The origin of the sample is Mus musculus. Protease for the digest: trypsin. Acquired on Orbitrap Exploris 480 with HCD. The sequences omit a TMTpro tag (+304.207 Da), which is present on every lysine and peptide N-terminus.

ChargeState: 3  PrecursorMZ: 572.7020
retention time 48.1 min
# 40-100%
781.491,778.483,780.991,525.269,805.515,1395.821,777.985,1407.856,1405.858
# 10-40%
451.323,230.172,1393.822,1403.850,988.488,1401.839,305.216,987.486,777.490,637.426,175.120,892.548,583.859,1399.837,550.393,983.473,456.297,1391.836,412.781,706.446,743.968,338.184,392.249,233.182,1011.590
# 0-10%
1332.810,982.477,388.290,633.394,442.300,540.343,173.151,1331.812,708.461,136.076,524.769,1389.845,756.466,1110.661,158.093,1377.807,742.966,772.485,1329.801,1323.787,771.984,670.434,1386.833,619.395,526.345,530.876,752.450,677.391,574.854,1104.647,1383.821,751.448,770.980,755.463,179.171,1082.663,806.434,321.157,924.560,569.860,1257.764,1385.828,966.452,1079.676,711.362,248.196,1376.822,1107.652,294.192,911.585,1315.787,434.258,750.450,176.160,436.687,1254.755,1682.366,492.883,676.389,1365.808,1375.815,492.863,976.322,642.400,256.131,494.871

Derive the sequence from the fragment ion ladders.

For the precursor at m/z 572.7020 in charge state 3+, the neutral mass is 1715.084 Da.

Start at 19.018 (water plus a proton) and follow the y series from the C-terminus:
y1 451.323: +432.305 = K(+304.21)
y2 550.393: +99.070 = V
y3 637.426: +87.033 = S
y4 708.461: +71.035 = A
y5 805.515: +97.054 = P
y6 892.548: +87.033 = S
Delta (MH+ - last y): 823.54 = possibly K(+304.21) + S, after taking off the terminal +304.21 (order not shown)

The b ions, taken from the N-terminus, build up from a proton (1.007):
b1 392.249: +391.242 = S with the terminal +304.21
b3 911.585: +519.336 = possibly K(+304.21) + S (order not shown)
b5 1079.676: +168.091 = possibly A + P (order not shown)
Last b -> MH+ - H2O (whole peptide): 618.40 = an unresolved gap

From b 392.249, y 892.548 and the neutral mass: 432.30 = K(+304.21)

The peptide SKSPASVK is the match, with a theoretical mass of 1715.076 Da.

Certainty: 0.99
Peak assignments: 451.323 is y1; 550.393 is y2; 637.426 is y3; 708.461 is y4; 805.515 is y5; 892.548 is y6; 392.249 is b1; 412.781 is b2++; 911.585 is b3; 456.297 is b3++; 1079.676 is b5; 540.343 is b5++; 583.859 is b6++; 633.394 is b7++; 574.854 is b6-H2O++; 305.216 is whole tag